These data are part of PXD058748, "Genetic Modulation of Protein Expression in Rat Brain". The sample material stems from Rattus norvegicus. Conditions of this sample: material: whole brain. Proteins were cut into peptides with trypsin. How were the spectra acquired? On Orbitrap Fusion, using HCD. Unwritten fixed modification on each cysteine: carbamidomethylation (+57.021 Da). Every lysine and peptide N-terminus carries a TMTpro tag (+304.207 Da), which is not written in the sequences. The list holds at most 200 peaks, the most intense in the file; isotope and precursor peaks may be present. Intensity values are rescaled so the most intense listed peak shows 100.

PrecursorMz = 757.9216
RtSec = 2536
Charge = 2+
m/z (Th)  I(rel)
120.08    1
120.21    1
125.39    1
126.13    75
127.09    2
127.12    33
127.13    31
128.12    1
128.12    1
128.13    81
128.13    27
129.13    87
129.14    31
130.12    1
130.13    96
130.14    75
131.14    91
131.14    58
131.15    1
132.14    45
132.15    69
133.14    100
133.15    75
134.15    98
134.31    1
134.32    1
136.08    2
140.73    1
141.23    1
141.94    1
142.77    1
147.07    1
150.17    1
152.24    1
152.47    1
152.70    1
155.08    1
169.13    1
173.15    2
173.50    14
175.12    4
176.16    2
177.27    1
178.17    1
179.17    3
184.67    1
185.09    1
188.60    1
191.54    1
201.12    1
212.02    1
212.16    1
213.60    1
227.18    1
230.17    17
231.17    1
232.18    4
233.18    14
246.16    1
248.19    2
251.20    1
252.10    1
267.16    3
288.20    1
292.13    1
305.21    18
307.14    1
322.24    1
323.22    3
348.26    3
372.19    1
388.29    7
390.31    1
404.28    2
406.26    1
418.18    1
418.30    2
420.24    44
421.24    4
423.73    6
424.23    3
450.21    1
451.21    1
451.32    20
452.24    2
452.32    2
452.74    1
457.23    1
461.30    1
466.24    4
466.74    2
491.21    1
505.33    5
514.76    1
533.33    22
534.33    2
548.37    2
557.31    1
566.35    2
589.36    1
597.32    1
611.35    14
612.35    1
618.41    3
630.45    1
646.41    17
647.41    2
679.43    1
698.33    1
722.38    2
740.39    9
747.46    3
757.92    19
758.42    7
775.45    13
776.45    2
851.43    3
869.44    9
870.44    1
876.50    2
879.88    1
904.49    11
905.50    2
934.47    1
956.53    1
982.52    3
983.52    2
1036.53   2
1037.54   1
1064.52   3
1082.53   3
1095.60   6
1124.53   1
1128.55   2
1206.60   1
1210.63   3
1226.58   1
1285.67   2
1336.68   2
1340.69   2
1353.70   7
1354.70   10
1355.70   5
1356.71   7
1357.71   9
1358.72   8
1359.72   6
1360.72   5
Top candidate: DLLEECK - 99%
Mods: only the fixed ones | Formula: C53[13C]14H113N11[15N]4O21S | Calculated mass: 1513.8307 Da | Mass error: -1.4 ppm | Bond coverage: 6 of 6 | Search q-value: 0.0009 | Neutral mass: 1513.829 Da | Residues the ladder does not order: none
Annotated peaks: y1 (451.32) | y2 (611.35) | y3 (740.39) | y4 (869.44) | y5 (982.52) | y6 (1095.60) | b1 (420.24) | b2 (533.33) | b3 (646.41) | b4 (775.45) | b5 (904.49) | b6 (1064.52) | y3-H2O (722.38) | y4-H2O (851.43) | a2 (505.33) | a3 (618.41) | a4 (747.46) | a5 (876.50) | a6 (1036.53) | precursor(2+) (757.92) | internal-LL (227.18) | cleaved tag (305.21) | tag reporter (126.13) | tag reporter (127.12) | tag reporter (127.13) | tag reporter (128.12) | tag reporter (128.12) | tag reporter (128.13) | tag reporter (128.13) | tag reporter (129.13) | tag reporter (129.14) | tag reporter (130.13) | tag reporter (130.14) | tag reporter (131.14) | tag reporter (131.14) | tag reporter (131.15) | tag reporter (132.14) | tag reporter (132.15) | tag reporter (133.14) | tag reporter (133.15) | tag reporter (134.15) | b1 isotope (421.24) | y1 isotope (452.32) | b2 isotope (534.33) | y2 isotope (612.35) | b3 isotope (647.41) | precursor(2+) isotope (758.42) | b4 isotope (776.45) | y4 isotope (870.44) | b5 isotope (905.50) | y5 isotope (983.52) | a6 isotope (1037.54)